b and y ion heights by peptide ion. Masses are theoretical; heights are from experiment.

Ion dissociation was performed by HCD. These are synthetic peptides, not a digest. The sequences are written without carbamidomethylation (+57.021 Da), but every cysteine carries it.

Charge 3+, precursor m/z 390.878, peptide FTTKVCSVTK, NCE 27
147.113 24 y(1)
248.160 22 y(2)
249.123 17 b(2)
347.229 2 y(3)
411.231 56 y(7)++
434.261 12 y(4)
461.755 80 y(8)++
512.279 100 y(9)++
594.292 43 y(5)
693.360 85 y(6)
821.455 31 y(7)
824.397 2 b(7)

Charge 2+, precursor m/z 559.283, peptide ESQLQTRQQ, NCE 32
147.076 9 y(1)
345.140 17 b(3)
431.236 22 y(3)
532.284 77 y(4)
660.342 100 y(5)
773.426 64 y(6)
843.432 6 b(7)
901.485 10 y(7)
971.490 4 b(8)

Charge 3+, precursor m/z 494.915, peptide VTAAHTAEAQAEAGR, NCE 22
201.123 34 b(2)
216.614 1 y(4)++
232.140 8 y(2)
252.132 10 y(5)++
303.178 25 y(3)
316.162 13 y(6)++
326.674 2 b(7)++
351.680 10 y(7)++
391.196 11 b(8)++
416.201 1 y(8)++
426.714 23 b(9)++
432.220 53 y(4)
480.257 2 b(5)
490.743 55 b(10)++
502.244 1 y(10)++
503.257 100 y(5)
526.262 19 b(11)++
570.773 5 y(11)++
590.783 5 b(12)++
606.292 6 y(12)++
626.302 1 b(13)++
631.316 19 y(6)
641.810 79 y(13)++
692.334 50 y(14)++
702.353 7 y(7)
781.384 18 b(8)
831.396 2 y(8)
852.421 18 b(9)
902.433 1 y(9)
980.480 6 b(10)
1003.480 1 y(10)
1051.517 1 b(11)

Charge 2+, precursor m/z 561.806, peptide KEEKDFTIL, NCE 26
132.102 12 y(1)
245.186 26 y(2)
258.145 3 b(2)
346.234 2 y(3)
387.187 9 b(3)
389.193 2 b(6)++
439.716 18 b(7)++
493.302 2 y(4)
496.258 100 b(8)++
515.282 5 b(4)
630.309 6 b(5)
736.424 3 y(6)
777.378 14 b(6)
865.467 12 y(7)
878.425 44 b(7)
991.509 18 b(8)
994.509 22 y(8)

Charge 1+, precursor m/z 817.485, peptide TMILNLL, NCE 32
233.095 100 b(2)
245.186 7 y(2)
346.180 76 b(3)
359.229 5 y(3)
459.264 11 b(4)
573.307 12 b(5)
686.391 20 b(6)

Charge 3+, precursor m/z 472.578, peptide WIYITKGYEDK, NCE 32
147.113 34 y(1)
262.140 57 y(2)
300.171 16 b(2)
370.185 11 y(6)++
391.182 12 y(3)
420.709 24 y(7)++
477.251 30 y(8)++
554.246 12 y(4)
558.782 62 y(9)++
611.267 98 y(5)
615.324 27 y(10)++
739.362 38 y(6)
840.410 100 y(7)
953.494 35 y(8)
1116.557 9 y(9)

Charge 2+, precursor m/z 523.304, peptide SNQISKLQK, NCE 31
147.113 45 y(1)
202.082 41 b(2)
275.171 14 y(2)
330.141 52 b(3)
388.255 25 y(3)
422.766 14 y(7)++
443.225 13 b(4)
479.788 16 y(8)++
516.350 13 y(4)
530.257 3 b(5)
603.382 100 y(5)
658.352 2 b(6)
716.466 73 y(6)
771.436 12 b(7)
844.525 30 y(7)
899.495 15 b(8)

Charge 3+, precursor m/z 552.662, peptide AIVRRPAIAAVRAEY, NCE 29
182.081 59 y(1)
185.128 36 b(2)
298.703 82 b(5)++
382.748 23 b(7)++
439.290 11 b(8)++
440.298 9 b(4)
446.748 5 y(8)++
474.809 14 b(9)++
510.327 39 b(10)++
530.793 14 y(10)++
559.861 32 b(11)++
596.399 20 b(5)
608.844 20 y(11)++
708.367 64 y(6)
779.405 100 y(7)
892.489 23 y(8)
1060.579 27 y(10)

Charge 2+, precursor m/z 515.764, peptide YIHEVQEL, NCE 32
132.102 100 y(1)
261.145 7 y(2)
377.690 6 y(6)++
385.695 6 b(6)++
414.214 47 b(3)
488.271 15 y(4)
543.256 84 b(4)
642.325 78 b(5)
770.383 36 b(6)
899.426 26 b(7)

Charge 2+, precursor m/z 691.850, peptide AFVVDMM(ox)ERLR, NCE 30
175.119 42 y(1)
219.113 63 b(2)
318.181 47 b(3)
426.215 100 y(6)++
444.304 26 y(3)
656.331 26 y(10)++
1208.580 11 b(10)

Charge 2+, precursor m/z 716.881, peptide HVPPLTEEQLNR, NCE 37
175.119 10 y(1)
237.135 53 b(2)
289.162 2 y(2)
402.246 3 y(3)
530.305 11 y(4)
550.291 19 y(9)++
598.817 56 y(10)++
659.347 14 y(5)
788.390 10 y(6)
889.437 33 y(7)
1002.521 19 y(8)
1099.574 35 y(9)
1196.627 100 y(10)
1295.695 2 y(11)

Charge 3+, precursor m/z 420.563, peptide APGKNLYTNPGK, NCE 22
169.097 11 b(2)
291.174 4 b(6)++
301.187 22 y(3)
372.706 11 b(7)++
415.230 19 y(4)
516.278 52 y(5)
546.296 81 y(10)++
581.341 11 b(6)
594.822 100 y(11)++
679.341 15 y(6)
906.468 4 y(8)

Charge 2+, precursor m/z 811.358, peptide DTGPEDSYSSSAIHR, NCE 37
175.119 49 y(1)
217.082 5 b(2)
312.178 38 y(2)
371.156 5 b(4)
425.262 14 y(3)
496.299 10 y(4)
500.199 4 b(5)
583.331 20 y(5)
670.363 39 y(6)
674.810 14 y(12)++
702.258 3 b(7)
703.321 5 y(13)++
757.395 100 y(7)
920.458 65 y(8)
1007.490 92 y(9)
1122.517 73 y(10)
1251.560 27 y(11)
1348.613 10 y(12)
1405.634 11 y(13)

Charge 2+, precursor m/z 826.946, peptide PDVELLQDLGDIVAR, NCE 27
175.119 8 y(1)
213.087 27 b(2)
246.156 15 y(2)
312.155 32 b(3)
345.224 13 y(3)
441.198 49 b(4)
458.309 14 y(4)
554.282 60 b(5)
573.336 9 y(5)
606.851 2 y(11)++
630.357 40 y(6)
667.366 39 b(6)
720.906 5 y(13)++
743.441 31 y(7)
795.425 17 b(7)
858.468 56 y(8)
910.452 17 b(8)
986.527 100 y(9)
1023.536 10 b(9)
1080.557 2 b(10)
1099.611 81 y(10)
1195.584 9 b(11)
1212.695 41 y(11)
1308.668 4 b(12)
1341.737 24 y(12)
1407.737 5 b(13)
1440.806 7 y(13)
1478.774 2 b(14)
1555.833 4 y(14)